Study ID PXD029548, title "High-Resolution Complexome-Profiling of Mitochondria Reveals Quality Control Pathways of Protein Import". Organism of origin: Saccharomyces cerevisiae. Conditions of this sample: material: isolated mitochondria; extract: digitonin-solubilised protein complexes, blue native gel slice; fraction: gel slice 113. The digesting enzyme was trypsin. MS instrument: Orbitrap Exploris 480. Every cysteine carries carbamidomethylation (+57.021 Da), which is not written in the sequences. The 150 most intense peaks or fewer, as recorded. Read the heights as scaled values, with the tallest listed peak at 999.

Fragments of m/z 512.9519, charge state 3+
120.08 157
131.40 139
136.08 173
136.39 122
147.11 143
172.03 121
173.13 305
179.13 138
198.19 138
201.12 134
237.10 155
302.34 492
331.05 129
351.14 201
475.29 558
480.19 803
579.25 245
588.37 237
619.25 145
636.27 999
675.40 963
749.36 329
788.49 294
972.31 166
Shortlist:
* (+27.99)-HANEVGLLSITQVK, high
Modified residues: formylation on the N-terminus | Chemical formula: C67H113N19O22 | Calculated mass: 1535.8308 Da | Precursor mass error: +2.0 ppm | Protein match: MICOS complex subunit MIC60 (MIC60, P36112) | Residues: 265-278 | Precursor neutral mass: 1535.834 Da | Order not fixed by the main ion series: H1-A2, T11-V13
Explained peaks: b6 at 636.27; y6 at 675.40; b4 at 480.19; y4 at 475.29; b7 at 749.36; internal LS-CO at 173.13; y7 at 788.49; b5 at 579.25; y5 at 588.37; b3 at 351.14; b2 at 237.10; b6-NH3 at 619.25; y1 at 147.11; internal LS at 201.12